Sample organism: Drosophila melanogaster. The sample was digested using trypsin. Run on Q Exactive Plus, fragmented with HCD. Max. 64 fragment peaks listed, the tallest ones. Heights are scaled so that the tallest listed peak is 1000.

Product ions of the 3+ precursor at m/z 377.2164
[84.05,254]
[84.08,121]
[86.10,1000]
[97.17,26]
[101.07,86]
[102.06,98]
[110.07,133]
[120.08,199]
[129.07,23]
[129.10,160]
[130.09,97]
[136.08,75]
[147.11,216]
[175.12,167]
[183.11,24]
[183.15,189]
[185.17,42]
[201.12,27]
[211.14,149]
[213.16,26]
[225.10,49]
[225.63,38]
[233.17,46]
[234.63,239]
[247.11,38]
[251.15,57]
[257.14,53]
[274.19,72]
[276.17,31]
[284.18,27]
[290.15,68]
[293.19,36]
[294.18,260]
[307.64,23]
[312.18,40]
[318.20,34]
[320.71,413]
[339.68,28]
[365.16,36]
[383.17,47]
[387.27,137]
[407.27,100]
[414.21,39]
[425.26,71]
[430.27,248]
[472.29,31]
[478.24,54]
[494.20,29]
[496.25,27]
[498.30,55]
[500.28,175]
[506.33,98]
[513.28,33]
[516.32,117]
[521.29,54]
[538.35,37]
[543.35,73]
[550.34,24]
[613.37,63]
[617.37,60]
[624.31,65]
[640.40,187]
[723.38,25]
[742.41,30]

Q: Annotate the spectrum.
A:
147.11	y1
294.18	y2
407.27	y3
506.33	y4
383.17	b4
496.25	b5
624.31	b6
723.38	b7
129.10	y1-H2O
130.09	y1-NH3
276.17	y2-H2O
617.37	y5-NH3
521.29	y9-NH3++
365.16	b4-H2O
478.24	b5-H2O
84.05	imm. Q-NH3
84.08	imm. K-NH3
86.10	imm. L/I
101.07	imm. Q
110.07	imm. H
120.08	imm. F

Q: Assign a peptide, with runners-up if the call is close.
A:
#1 ASHSLQVIFK [firm]

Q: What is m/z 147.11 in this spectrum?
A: The peak at m/z 147.11 is y1: the last residue (K), charge 1+.